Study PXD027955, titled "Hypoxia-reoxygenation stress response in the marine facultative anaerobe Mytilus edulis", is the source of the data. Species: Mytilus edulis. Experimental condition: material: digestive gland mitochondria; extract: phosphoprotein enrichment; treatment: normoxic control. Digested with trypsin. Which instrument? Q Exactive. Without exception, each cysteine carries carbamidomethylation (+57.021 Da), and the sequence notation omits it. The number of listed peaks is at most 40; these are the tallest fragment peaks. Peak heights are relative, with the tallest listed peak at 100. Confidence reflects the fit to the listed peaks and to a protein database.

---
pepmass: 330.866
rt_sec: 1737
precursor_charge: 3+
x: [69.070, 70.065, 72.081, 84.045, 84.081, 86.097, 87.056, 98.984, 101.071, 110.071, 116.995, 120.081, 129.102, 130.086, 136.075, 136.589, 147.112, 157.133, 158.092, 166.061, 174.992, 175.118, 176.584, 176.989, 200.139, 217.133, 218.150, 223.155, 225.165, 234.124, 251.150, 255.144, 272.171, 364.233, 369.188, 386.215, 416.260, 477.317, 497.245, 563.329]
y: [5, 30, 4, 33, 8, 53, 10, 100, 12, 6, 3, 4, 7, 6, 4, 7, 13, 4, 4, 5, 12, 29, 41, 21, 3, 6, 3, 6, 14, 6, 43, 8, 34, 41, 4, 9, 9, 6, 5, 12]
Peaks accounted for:
175.118,y(1) +R
272.171,y(2) +P
136.589,y(2)++
386.215,y(3) +N
251.150,b(2) +LH
364.233,b(3) +I
477.317,b(4) +I
158.092,y(1)-NH3
255.144,y(2)-NH3
369.188,y(3)-NH3
497.245,y(4)-NH3
223.155,a(2)
70.065,imm. P
84.045,imm. Q-NH3
86.097,imm. L/I
87.056,imm. N
101.071,imm. Q
110.071,imm. H
Proposed peptides:
1) LHIIQNPR, 99%
Modifications: none | Chemical formula: C44H75N15O11 | Monoisotopic mass: 989.5770 Da | Intensity explained: 54% | Protein match: PLXNA (MEDL_1020, A0A8S3PQ76) | Organism: Mytilus edulis | Neutral mass: 989.576 Da